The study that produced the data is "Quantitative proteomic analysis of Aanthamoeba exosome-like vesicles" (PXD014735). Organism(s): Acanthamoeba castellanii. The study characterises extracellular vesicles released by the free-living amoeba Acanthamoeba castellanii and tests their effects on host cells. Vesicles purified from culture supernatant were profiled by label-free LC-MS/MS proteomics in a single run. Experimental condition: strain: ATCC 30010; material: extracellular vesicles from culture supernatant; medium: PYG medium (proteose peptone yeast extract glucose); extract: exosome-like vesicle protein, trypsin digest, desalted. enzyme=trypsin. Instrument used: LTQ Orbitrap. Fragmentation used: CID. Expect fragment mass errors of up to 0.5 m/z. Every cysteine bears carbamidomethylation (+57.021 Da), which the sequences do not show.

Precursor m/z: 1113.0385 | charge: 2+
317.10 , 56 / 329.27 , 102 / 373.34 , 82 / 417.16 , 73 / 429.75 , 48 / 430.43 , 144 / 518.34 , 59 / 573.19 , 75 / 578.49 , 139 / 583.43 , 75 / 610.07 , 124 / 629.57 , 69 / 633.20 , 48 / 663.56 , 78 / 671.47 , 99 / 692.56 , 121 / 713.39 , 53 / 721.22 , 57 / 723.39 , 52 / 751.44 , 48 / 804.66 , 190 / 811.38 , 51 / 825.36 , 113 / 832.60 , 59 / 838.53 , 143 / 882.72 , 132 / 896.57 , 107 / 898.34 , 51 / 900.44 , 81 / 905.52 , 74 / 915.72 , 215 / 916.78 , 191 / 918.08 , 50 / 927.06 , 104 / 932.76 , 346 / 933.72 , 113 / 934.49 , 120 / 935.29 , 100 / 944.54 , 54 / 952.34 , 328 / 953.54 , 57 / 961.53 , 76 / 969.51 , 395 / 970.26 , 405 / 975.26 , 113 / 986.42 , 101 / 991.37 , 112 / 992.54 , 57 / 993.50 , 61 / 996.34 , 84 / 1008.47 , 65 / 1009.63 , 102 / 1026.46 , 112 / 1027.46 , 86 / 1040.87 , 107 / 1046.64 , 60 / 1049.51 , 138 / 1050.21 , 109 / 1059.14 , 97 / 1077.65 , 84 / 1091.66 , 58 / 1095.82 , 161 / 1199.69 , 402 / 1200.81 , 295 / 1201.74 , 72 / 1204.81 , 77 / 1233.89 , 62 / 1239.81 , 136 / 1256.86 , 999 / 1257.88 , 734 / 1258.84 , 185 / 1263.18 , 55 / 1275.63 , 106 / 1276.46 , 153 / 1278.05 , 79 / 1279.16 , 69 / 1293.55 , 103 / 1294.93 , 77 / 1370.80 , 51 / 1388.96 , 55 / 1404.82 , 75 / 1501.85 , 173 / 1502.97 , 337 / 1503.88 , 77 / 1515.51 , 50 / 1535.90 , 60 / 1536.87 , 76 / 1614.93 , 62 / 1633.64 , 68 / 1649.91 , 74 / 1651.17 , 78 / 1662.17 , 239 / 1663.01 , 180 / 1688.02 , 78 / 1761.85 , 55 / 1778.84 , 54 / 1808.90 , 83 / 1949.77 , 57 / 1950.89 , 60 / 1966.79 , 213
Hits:
  AGCAGFCNMGPGIQNLFGLLK | confident, 99%
Elemental formula: C97H153N27O27S3
Intensity explained: 48%
Protein: Inosineuridine preferring nucleoside hydrolase family protein (ACA1_101060, L8GG65)
Neutral mass: 2224.062 Da
Cleavage: one end was not made by the enzyme
Residues whose order the peaks leave open: G2-G5, P11-I13, L16-F17, L19-K21
What each peak is:
| m/z | ion |
|---|---|
| 373.34 | y(3) +LLK |
| 430.43 | y(4) +G |
| 804.66 | y(7) +NLF |
| 932.76 | y(8) +Q |
| 1199.69 | y(11) +PGI |
| 1256.86 | y(12) +G |
| 1501.85 | y(14) +NM |
| 1662.17 | y(15) +C |
| 1808.90 | y(16) +F |
| 1077.65 | y(20)++ |
| 417.16 | b(5) |
| 838.53 | b(8) +FCN |
| 969.51 | b(9) +M |
| 1026.46 | b(10) +G |
| 1293.55 | b(13) +PGI |
| 1535.90 | b(15) +QN |
| 915.72 | y(8)-NH3 |
| 1239.81 | y(12)-NH3 |
| 1370.80 | y(13)-NH3 |
| 952.34 | b(9)-NH3 |
| 1008.47 | b(10)-H2O |
| 1275.63 | b(13)-H2O |
| 1404.82 | b(14)-NH3 |
| 1778.84 | b(17)-NH3 |
| 933.72 | y(8) iso1 |
| 953.54 | b(9)-NH3 iso1 |
| 1027.46 | b(10) iso1 |
| 1200.81 | y(11) iso1 |
| 1257.88 | y(12) iso1 |
| 1663.01 | y(15) iso1 |